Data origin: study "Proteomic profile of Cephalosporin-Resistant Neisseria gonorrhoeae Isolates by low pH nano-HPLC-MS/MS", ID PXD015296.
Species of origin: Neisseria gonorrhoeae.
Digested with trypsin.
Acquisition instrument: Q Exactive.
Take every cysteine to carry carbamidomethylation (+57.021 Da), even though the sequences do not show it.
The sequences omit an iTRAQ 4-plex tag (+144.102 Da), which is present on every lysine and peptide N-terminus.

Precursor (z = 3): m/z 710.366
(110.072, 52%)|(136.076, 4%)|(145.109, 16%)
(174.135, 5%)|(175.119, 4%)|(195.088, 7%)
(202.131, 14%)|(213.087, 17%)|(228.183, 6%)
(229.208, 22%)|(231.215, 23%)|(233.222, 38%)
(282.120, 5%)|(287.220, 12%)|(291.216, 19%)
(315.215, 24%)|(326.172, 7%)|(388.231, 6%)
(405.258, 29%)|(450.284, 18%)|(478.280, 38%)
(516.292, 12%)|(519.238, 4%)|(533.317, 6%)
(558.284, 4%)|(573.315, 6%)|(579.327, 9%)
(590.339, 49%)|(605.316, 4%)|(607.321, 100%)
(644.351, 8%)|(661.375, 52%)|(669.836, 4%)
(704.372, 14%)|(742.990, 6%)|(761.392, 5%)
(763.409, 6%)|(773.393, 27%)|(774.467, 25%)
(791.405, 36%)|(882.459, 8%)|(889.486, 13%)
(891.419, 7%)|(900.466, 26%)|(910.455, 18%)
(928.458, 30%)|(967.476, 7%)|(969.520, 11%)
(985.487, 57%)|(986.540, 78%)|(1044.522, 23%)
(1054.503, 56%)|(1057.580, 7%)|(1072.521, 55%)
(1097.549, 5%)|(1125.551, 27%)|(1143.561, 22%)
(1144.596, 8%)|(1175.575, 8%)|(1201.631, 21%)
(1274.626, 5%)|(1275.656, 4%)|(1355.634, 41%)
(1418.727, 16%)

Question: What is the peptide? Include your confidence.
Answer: GLYEPSHGSAPDIAGQNK [very high]

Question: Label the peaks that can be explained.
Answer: b4 607.32; y8 986.54; b8 985.49; b9-18 1054.50; b9 1072.52; imm H 110.07; y5 661.38; y4 590.34; b12 1355.63; b3 478.28; b6 791.41; b7 928.46; y2 405.26; b10-18 1125.55; b6-18 773.39; a7 900.47; y6 774.47; b2 315.22; a9 1044.52; b10 1143.56; y11 1201.63; y1 291.22; b7-18 910.46; a3 450.28; PD internal 213.09; intact tag 145.11; b5 704.37; b1 202.13; y7 889.49; y3-17 516.29; a2 287.22; y8-17 969.52; a4 579.33; y5-17 644.35; b8-18 967.48; y9 1057.58; PDI internal 326.17; HG internal 195.09; y4-17 573.32; y2-17 388.23; y3 533.32; a6 763.41; a1 174.14; SHG internal 282.12; imm Y 136.08

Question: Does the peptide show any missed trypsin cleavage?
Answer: No.

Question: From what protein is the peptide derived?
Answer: 3-isopropylmalate dehydrogenase (leuB, Q5F8T6), residues 274 to 291.

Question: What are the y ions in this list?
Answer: y1, y2, y3, y4, y5, y6, y7, y8, y9 and y11.

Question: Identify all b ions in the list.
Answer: b1, b2, b3, b4, b5, b6, b7, b8, b9, b10 and b12.